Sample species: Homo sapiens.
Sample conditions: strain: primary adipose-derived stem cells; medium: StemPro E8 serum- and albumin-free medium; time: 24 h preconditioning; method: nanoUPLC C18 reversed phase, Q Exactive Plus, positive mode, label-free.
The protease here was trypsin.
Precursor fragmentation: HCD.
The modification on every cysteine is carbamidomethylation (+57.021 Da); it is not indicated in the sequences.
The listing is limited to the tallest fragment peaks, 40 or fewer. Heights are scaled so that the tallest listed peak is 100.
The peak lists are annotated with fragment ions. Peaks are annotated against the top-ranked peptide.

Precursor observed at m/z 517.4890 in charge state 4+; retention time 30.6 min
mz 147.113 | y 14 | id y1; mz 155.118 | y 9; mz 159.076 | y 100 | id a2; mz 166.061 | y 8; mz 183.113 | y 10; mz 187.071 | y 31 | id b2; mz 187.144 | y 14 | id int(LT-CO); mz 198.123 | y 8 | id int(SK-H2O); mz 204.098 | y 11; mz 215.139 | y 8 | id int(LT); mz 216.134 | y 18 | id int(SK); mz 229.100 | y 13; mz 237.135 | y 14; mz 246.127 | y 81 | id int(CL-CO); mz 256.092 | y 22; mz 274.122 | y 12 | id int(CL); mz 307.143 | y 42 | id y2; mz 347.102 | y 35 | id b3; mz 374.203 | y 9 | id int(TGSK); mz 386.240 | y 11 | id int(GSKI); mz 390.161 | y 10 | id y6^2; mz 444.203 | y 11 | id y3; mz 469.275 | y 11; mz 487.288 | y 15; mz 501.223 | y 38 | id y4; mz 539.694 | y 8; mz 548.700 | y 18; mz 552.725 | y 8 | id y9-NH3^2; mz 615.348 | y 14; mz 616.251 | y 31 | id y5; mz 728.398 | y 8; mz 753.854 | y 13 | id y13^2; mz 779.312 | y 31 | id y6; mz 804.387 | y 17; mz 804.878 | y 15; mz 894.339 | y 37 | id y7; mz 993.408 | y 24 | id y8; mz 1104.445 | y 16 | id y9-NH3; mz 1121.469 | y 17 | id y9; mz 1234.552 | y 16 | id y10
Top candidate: DACLTGSKIQVDYDGHCK [99%]
Modifications: only the fixed ones; Molecular formula: C85H135N25O31S2; Monoisotopic mass: 2065.9197 Da; Explained intensity: 77%; From protein: Follistatin-related protein 1 (FSTL1, Q12841); Position in protein: 82-99; Species: Homo sapiens; Observed mass: 2065.927 Da; Order not shown by the fragments: D1-A2, L4-T5, G6-K8